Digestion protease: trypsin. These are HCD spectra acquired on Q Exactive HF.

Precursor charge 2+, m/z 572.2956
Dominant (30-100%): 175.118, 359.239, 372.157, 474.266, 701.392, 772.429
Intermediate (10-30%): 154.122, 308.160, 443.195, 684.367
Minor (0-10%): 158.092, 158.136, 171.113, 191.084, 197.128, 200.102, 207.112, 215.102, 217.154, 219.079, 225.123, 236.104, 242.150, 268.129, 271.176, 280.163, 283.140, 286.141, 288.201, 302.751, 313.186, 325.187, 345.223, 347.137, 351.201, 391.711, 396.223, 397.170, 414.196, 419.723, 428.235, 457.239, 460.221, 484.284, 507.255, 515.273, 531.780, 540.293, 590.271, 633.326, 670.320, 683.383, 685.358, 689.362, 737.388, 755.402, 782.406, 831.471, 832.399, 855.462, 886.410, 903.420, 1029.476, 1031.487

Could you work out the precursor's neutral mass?
1142.577 Da; that is (m/z − 1.00728) times 2.

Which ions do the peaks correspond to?
m/z 175.12: y1 +R
m/z 288.20: y2 +I
m/z 359.24: y3 +A
m/z 474.27: y4 +D
m/z 701.39: y6 +QV
m/z 351.20: y6^2
m/z 772.43: y7 +A
m/z 225.12: b2 +(pyro)-QL
m/z 372.16: b3 +M(ox)
m/z 443.20: b4 +A
m/z 670.32: b6 +QV
m/z 158.09: y1-NH3
m/z 271.18: y2-NH3
m/z 457.24: y4-NH3
m/z 683.38: y6-H2O
m/z 684.37: y6-NH3
m/z 755.40: y7-NH3
m/z 855.46: y8-CH4SO
m/z 207.11: b2-H2O
m/z 308.16: b3-CH4SO
m/z 507.26: b5-CH4SO
m/z 197.13: a2
m/z 540.29: prec-CH4SO^2
m/z 191.08: int(M(ox)A-CO)
m/z 200.10: int(AQ)
m/z 215.10: int(VD)
m/z 219.08: int(M(ox)A)
m/z 286.14: int(VDA)
m/z 347.14: int(M(ox)AQ)
m/z 414.20: int(AQVD)
m/z 460.22: int(LM(ox)AQ)

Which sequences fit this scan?
1. (pyro)-QLM(ox)AQVDAIR [firm]

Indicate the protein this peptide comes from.
Cilia- and flagella-associated protein 53 (CFAP53, A8IRJ7), residues 363 to 372.

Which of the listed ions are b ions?
b2, b3, b4 and b6.

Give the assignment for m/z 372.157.
The peak at m/z 372.157 is b3: the first 3 residues (QLM), charge 1+.